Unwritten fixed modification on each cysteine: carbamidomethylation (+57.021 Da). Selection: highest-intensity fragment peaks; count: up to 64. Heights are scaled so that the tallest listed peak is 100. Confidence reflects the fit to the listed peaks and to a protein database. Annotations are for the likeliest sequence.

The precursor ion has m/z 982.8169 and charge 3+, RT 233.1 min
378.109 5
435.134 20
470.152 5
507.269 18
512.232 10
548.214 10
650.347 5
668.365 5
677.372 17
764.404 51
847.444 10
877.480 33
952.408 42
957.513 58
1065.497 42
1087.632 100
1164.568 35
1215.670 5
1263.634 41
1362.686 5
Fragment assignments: 507.269 = y_4; 677.372 = y_6; 764.404 = y_7; 877.480 = y_8; 1087.632 = y_10; 1215.670 = y_11; 668.365 = b_7; 650.347 = b_7-H2O
Candidates, best first: {"EGPGTLITIDEEESMEQPIISGIAFNR": "90%"}
Mods: none; Monoisotopic mass: 2945.4328 Da; Error: -1.3 ppm; Explained intensity: 45%; Cleavages seen: 7 of 26; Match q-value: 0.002; Organism: Pseudomonas putida; Order taken from the database: E1-I7, T8-E16, P18-I19, G22-I23, A24-R27

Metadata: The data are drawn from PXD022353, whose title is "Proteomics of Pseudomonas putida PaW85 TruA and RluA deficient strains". Material from Pseudomonas putida KT2440 was analysed. Sample conditions: strain: PaW85 (KT2440 isogenic); material: whole cells; genotype: wild type; medium: M9 glucose + casamino acids; time: mid-log phase. The protease here was trypsin. Mass spectrometer used: LTQ Orbitrap XL.